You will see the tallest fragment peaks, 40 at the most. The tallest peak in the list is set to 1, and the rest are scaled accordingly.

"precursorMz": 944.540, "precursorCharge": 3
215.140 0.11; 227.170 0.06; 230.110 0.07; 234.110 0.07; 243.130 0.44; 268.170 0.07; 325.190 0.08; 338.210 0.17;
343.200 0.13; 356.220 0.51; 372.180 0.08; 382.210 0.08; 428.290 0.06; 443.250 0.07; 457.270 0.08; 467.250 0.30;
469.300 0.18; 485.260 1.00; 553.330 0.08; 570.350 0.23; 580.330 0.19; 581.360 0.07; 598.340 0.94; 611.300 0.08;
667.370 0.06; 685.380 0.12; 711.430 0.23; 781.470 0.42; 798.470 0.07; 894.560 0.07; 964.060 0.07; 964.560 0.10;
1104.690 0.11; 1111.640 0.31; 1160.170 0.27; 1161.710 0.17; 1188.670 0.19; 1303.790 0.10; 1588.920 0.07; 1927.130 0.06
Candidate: LTAGLGPPPTPAAVGLDAAGPLLPGRPQVK (90%)
Formula: C129H215N35O36
Calculated monoisotopic mass: 2830.6069 Da
From protein: Carboxypeptidase D (Cpd, Q9JHW1)
Taxon: Rattus norvegicus
Precursor neutral mass: 2830.598 Da
Stretches of unproven order: L1-T2, A3-G4, P8-T10, P11-V14, G15-D17, P21-L22, P24-K30
Identified fragments: 215.14 b2, 268.17 b3-H2O, 325.19 b4-H2O, 343.20 b4, 581.36 y11²⁺, 781.47 y7, 894.56 y8, 964.06 y20²⁺, 964.56 y20²⁺ 13C, 1104.69 y10, 1111.64 y23²⁺, 1160.17 y24²⁺, 1161.71 y11, 1188.67 y25²⁺, 1303.79 y13, 1588.92 y16, 1927.13 y20

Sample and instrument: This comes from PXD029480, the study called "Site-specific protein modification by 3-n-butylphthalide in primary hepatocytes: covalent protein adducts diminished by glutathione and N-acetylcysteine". Material from Rattus norvegicus was analysed. Proteolytic enzyme: trypsin. For these measurements the instrument was Q Exactive HF-X.